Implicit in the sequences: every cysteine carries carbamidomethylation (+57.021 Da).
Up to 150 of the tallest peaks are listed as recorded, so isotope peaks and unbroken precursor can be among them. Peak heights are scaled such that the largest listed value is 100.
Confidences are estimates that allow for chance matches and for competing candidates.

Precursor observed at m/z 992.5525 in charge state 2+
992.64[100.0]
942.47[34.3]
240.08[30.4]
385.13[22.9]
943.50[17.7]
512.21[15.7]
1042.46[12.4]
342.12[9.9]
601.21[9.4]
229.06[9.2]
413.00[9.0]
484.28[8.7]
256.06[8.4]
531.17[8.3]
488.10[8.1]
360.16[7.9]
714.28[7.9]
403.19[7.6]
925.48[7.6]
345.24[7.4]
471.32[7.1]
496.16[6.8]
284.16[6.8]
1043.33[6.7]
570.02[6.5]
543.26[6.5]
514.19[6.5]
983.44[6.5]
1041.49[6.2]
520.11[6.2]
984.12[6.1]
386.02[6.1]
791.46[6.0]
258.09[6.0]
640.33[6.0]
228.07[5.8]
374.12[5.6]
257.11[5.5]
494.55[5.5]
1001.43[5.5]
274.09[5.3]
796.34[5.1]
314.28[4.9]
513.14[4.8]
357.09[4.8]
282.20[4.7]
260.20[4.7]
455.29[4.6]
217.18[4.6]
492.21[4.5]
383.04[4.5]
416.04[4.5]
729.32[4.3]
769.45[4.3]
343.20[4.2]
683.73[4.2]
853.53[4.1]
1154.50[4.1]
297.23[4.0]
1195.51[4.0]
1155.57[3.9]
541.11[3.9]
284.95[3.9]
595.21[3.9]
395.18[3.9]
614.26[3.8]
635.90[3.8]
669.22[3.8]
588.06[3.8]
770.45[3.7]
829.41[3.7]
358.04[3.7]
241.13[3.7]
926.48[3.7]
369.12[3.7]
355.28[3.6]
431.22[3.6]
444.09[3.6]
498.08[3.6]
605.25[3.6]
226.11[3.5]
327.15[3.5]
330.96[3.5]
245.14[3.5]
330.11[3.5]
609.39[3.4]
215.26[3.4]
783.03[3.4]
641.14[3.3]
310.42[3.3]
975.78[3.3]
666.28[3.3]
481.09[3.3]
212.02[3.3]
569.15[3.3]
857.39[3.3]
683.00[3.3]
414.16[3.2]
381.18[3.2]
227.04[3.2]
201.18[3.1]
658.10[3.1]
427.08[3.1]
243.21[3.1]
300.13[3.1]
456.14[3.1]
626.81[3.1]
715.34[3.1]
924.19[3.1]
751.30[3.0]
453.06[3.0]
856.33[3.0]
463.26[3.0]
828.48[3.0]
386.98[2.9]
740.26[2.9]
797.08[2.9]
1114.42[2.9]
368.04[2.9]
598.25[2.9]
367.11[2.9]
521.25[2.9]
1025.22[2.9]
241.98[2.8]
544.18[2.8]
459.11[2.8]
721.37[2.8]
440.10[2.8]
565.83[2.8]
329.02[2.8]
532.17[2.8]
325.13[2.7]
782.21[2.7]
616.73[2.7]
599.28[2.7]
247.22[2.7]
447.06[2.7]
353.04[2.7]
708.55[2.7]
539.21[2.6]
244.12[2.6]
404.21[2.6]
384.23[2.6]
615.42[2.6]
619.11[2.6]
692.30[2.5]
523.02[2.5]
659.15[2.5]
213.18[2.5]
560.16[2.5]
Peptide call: WSEKPTTLVPMILNNIK [very strong, 99%]
Mods: none | Theoretical neutral mass: 1983.0863 Da | Precursor error: +2.1 ppm | Backbone bonds with an ion: 12 of 16 | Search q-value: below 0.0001 | Protein: Rifampicin phosphotransferase (rph, O34309) | Position in protein: 594-610 | Species: Bacillus subtilis | Order not fixed by the main ion series: W1-S2, P5-T6, P10-M11, I16-K17
Assignments: 256.06 [b(2)-H2O]; 260.20 [y(2)]; 274.09 [b(2)]; 374.12 [y(3)]; 385.13 [b(3)-H2O]; 386.02 [b(3)-H2O iso1]; 403.19 [b(3)]; 404.21 [b(3) iso1]; 488.10 [y(4)]; 514.19 [b(4)-NH3]; 531.17 [b(4)]; 532.17 [b(4) iso1]; 601.21 [y(5)]; 692.30 [b(12)^2]; 714.28 [y(6)]; 715.34 [y(6) iso1]; 729.32 [b(6)]; 942.47 [y(8)]; 983.44 [p-H2O^2]; 1041.49 [y(9)]; 1042.46 [b(9)]; 1043.33 [b(9) iso1]; 1154.50 [y(10)]

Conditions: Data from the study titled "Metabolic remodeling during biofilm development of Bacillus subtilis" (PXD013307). The sample was obtained from Bacillus subtilis subsp. subtilis NCIB 3610 = ATCC 6051 = DSM 10. The sample: strain: NCIB 3610; material: pellicle biofilm cells; time: 28 h. Digestion was done with trypsin. Peptide fragmentation: HCD. MS2 resolution: low (0.5 m/z tolerance).